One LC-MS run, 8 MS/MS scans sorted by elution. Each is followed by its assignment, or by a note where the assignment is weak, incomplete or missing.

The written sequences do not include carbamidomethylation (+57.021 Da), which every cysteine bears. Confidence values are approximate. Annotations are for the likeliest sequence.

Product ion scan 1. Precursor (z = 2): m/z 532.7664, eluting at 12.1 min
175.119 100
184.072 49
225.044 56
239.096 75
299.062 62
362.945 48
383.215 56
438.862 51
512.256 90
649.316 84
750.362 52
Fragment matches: y1 at 175.12; y3 at 383.22; y4 at 512.26; y5 at 649.32; y6 at 750.36; b3-H2O at 184.07
Leading candidate: GSGLTHEAHR [0.98]
Theoretical neutral mass: 1063.5159 Da
Bonds covered: 5 of 9
Order not fixed by the main ion series: G1-L4, A8-H9

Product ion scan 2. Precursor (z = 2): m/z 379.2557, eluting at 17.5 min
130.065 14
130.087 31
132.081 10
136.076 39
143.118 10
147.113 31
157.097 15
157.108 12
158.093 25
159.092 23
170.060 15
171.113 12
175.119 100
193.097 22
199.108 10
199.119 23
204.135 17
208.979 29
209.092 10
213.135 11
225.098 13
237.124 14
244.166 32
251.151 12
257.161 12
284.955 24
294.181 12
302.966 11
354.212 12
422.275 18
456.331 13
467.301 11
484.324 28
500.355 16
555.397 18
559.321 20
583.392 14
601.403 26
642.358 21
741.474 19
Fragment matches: -
Leading candidate: unassigned

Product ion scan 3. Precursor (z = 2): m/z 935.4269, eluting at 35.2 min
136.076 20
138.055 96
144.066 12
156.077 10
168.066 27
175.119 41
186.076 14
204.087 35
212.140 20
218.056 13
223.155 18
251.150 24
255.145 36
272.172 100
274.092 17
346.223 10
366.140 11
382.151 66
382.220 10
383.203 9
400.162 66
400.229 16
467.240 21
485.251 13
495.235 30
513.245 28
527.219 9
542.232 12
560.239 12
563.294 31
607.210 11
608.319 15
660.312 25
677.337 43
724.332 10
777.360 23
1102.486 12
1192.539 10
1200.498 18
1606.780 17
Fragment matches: -
Leading candidate: none found

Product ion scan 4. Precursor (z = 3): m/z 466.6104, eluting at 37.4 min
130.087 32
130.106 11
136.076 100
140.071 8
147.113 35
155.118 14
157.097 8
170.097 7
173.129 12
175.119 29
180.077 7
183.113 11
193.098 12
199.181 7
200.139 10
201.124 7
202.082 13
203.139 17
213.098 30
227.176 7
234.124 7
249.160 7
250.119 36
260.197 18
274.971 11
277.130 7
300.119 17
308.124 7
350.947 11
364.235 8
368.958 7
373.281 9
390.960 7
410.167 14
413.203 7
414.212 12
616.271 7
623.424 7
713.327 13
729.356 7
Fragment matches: y1 at 147.11; y2 at 260.20; y3 at 373.28; y5 at 623.42; b2 at 200.14; y1-NH3 at 130.09; b2-NH3 at 183.11; internal PSD at 300.12; internal HII at 364.24; internal PSDL at 413.20; internal LYH at 414.21; internal PSDLYH at 713.33; imm Y at 136.08
Leading candidate: KAPSDLYHIILK [0.75]

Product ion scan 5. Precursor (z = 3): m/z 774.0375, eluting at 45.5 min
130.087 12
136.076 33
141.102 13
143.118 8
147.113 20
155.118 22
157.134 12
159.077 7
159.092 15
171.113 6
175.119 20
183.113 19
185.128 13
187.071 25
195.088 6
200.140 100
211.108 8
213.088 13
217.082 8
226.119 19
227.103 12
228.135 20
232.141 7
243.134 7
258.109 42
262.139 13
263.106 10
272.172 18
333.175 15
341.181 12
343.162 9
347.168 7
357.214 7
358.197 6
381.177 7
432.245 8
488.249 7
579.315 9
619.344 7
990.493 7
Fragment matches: y1 at 147.11; y2 at 262.14; y3 at 333.18; y4 at 432.25; y5 at 579.32; y8 at 990.49; b2 at 228.14; b3 at 343.16; y1-NH3 at 130.09; b2-NH3 at 211.11; a2 at 200.14; internal AV-CO at 143.12; internal TG at 159.08; internal AV at 171.11; internal DA at 187.07; internal SE at 217.08; internal DAA at 258.11; imm Y at 136.08
Leading candidate: NIDAAVSEEDTGKTYFFVADK [0.90]
Theoretical neutral mass: 2319.0907 Da
Bonds covered: 8 of 20
Order not fixed by the main ion series: N1-I2, A4-K13, T14-F16

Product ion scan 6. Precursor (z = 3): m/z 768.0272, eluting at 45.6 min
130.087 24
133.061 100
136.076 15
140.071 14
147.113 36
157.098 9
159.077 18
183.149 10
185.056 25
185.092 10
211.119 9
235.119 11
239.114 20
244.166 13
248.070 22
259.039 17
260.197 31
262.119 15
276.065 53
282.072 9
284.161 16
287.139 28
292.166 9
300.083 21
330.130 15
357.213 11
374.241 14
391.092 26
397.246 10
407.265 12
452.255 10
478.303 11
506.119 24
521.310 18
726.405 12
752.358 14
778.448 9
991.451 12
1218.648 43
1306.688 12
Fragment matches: -
Leading candidate: no confident match

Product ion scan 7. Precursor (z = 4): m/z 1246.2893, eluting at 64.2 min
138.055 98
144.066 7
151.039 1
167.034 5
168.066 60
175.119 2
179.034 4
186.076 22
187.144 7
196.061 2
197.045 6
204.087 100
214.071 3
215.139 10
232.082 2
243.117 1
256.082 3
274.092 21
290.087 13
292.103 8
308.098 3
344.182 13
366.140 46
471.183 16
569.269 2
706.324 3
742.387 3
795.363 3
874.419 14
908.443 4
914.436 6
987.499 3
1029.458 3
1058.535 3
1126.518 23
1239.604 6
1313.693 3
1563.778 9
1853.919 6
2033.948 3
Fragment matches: -
Leading candidate: no confident match
A peptide near this m/z would explain some peaks: TLEIPGNSDPNIIPDGDFSSFVR (2+, m/z 1245.62): y1 at 175.12; b2 at 215.14; b3 at 344.18; y6 at 742.39; y8 at 914.44; y9 at 1029.46; y10 at 1126.52; y11 at 1239.60; y14 at 1563.78; y19 at 2033.95

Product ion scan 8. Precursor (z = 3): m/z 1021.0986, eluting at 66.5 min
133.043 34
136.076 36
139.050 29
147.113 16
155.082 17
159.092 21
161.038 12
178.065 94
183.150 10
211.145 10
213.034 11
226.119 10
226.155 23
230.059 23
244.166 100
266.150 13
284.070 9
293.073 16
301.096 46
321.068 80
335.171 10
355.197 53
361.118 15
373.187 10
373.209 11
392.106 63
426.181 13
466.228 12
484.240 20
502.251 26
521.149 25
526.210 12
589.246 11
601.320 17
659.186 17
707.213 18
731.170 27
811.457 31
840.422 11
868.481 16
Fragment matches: -
Leading candidate: none found

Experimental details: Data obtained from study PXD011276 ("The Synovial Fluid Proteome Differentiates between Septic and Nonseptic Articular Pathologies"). Sample: Equus caballus. Conditions of this sample: material: synovial fluid; health: osteoarthritis; extract: ProteoMiner low-abundance protein enrichment, on-bead tryptic digest. The protein sample was treated with trypsin for digestion. Note that the instrument was Q Exactive.